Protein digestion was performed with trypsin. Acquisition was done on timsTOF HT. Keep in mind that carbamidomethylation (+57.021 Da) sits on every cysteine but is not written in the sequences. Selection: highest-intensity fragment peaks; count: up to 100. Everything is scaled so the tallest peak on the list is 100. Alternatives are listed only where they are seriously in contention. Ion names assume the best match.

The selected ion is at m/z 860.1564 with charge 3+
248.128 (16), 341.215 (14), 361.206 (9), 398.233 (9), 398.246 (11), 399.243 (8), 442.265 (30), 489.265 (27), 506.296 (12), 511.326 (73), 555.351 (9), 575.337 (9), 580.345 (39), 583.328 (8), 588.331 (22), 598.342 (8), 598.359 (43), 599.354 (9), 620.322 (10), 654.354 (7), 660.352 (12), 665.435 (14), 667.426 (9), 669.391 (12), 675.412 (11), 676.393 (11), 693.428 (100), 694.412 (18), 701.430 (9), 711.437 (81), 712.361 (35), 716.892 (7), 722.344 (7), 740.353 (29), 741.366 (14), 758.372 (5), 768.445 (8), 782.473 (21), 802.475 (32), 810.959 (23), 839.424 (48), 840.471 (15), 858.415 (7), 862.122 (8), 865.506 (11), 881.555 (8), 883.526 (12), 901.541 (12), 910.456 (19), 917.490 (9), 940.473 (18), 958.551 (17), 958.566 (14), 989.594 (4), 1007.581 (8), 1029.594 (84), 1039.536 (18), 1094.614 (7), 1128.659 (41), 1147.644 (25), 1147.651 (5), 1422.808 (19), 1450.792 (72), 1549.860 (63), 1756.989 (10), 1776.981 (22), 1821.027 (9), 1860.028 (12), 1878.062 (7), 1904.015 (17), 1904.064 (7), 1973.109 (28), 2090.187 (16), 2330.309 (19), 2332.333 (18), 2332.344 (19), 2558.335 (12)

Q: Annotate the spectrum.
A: y2 248.128; y3 361.206; y4 489.265; y5 588.331; y6 701.430; y7 802.475; y8 901.541; y9 958.551; y10 1029.594; y11 1128.659; b4 398.246; b5 511.326; b6 598.359; b7 711.437; b10 1007.581; b11 1094.614; b15 1450.792; b16 1549.860; b19 1776.981; b20 1878.062; b22 2090.187; y8-H2O 883.526; b6-H2O 580.345; b7-H2O 693.428; b7-NH3 694.412; b10-H2O 989.594; b12-H2O 1147.644; b20-H2O 1860.028; b21-H2O 1973.109; internal-IVQ 341.215; internal-TIVQ 442.265

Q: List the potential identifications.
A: {"IVNAISLPAQSAGN(deam)LVAGVTIVQLTQ": 0.90}

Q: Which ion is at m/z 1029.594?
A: The ion observed at m/z 1029.594 is y10. It represents the last 10 residues (AGVTIVQLTQ), charge 1+.

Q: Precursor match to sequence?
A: Against the calculated m/z of 860.1532, the error is +3.7 ppm.